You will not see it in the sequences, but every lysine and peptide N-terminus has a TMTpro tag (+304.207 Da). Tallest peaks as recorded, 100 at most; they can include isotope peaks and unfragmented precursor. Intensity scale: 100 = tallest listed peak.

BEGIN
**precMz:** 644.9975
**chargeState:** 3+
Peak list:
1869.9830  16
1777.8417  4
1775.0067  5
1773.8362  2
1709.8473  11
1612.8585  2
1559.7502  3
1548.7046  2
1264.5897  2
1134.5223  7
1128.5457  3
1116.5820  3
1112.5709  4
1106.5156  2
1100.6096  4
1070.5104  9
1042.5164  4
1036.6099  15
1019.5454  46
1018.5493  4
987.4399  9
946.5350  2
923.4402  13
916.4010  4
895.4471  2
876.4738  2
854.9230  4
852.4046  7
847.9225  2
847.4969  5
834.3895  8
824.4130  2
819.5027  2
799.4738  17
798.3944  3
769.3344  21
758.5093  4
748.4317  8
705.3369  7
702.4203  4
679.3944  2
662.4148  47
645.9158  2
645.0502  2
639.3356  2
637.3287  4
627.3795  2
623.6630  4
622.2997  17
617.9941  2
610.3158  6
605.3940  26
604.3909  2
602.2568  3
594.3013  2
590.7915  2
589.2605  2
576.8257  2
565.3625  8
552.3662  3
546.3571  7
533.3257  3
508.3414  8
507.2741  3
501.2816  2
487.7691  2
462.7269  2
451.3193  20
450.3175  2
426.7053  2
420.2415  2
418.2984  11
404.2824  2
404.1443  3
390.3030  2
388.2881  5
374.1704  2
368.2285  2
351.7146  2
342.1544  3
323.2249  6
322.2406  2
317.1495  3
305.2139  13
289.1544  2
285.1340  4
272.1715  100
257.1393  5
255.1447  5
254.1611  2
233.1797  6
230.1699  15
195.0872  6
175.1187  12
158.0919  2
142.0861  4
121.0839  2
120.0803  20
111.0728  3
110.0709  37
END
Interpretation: SDDM[+15.9949]FAFHGPGK
ID confidence: 99%
Modified residues: oxidation on M4
Molecular formula: C74[13C]14H131N17[15N]4O25S
Theoretical neutral mass: 1931.9697 Da
Intensity explained: 40%
Backbone bonds with an ion: 10 of 11
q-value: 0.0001
From protein: E3 SUMO-protein ligase RanBP2 (Ranbp2, Q9ERU9)
Taxon: Mus musculus
Order taken from the database: S1-D2
Ion assignments: y(4)+ at 662.4148, immonium H at 110.0709, y(3)+ at 605.3940, b(4)+ at 769.3344, immonium F at 120.0803, y(1)+ at 451.3193, y(5)+ at 799.4738, b(3)+ at 622.2997, whole tag at 305.2139, b(6)-CH4SO+ at 923.4402, b(7)-CH4SO+ at 1070.5104, b(6)+ at 987.4399, y(2)+ at 508.3414, b(4)-CH4SO+ at 705.3369, b(5)-CH4SO+ at 852.4046, b(5)+ at 916.4010, prec-CH4SO+++ at 623.6630, b(2)+ at 507.2741, immonium H iso1 at 111.0728, internal FHG at 342.1544, immonium F iso1 at 121.0839, y(6)+ at 946.5350, a(3)+ at 594.3013, b(9)-CH4SO+ at 1264.5897

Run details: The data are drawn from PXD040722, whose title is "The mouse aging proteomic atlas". The biological source of the sample is Mus musculus. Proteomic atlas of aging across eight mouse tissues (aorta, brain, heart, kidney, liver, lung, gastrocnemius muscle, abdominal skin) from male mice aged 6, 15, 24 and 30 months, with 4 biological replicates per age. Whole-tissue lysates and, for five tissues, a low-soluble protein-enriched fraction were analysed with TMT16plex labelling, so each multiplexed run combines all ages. Recorded for this sample: strain: C57BL/6J; genotype: wild type; mixed in run: ages 6, 15, 24 and 30 months. Protease used: trypsin. MS used: Orbitrap Fusion Lumos.